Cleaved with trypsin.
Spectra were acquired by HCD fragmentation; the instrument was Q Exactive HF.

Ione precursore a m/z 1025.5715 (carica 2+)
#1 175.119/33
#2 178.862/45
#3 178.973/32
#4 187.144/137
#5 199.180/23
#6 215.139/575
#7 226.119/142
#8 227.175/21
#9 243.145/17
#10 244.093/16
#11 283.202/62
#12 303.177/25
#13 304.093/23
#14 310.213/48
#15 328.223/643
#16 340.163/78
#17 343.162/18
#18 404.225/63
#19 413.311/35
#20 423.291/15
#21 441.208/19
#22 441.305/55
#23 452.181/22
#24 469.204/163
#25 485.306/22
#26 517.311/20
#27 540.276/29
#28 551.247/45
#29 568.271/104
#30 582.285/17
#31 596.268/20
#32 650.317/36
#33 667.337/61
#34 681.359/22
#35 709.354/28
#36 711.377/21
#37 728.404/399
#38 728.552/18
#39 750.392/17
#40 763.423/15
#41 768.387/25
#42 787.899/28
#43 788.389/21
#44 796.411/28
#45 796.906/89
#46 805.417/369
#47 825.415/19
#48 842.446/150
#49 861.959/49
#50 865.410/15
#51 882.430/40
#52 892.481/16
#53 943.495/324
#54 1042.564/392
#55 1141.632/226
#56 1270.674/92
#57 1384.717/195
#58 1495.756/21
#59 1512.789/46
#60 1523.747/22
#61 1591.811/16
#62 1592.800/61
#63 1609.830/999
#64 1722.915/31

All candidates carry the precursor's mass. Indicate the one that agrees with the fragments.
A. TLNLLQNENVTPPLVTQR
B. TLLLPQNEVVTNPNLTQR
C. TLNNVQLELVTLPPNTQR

Candidate B: TLLLPQNEVVTNPNLTQR.

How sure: 0.99
Interpreted peaks: 1609.830 (y14), 328.223 (b3), 215.139 (b2), 728.404 (y6), 1042.564 (y9), 805.417 (y14++), 943.495 (y8), 1141.632 (y10), 1384.717 (y12), 469.204 (PQNE internal), 842.446 (y7), 226.119 (PQ internal), 187.144 (a2), 568.271 (PQNEV internal), 1270.674 (y11), 796.906 (y14-NH3++), 340.163 (PQN internal), 404.225 (y3), 1592.800 (y14-NH3), 667.337 (PQNEVV internal), 441.305 (b4), 861.959 (y15++), 310.213 (b3-H2O), 1512.789 (y13), 413.311 (a4), 175.119 (y1), 1722.915 (y15), 796.411 (y14-H2O++), 303.177 (y2), 199.180 (LL-CO internal), 227.175 (LL internal), 711.377 (y6-NH3), 1495.756 (y13-NH3), 517.311 (y4), 825.415 (y7-NH3), 343.162 (NEV internal), 1591.811 (y14-H2O), 244.093 (NE internal), 892.481 (b8-NH3)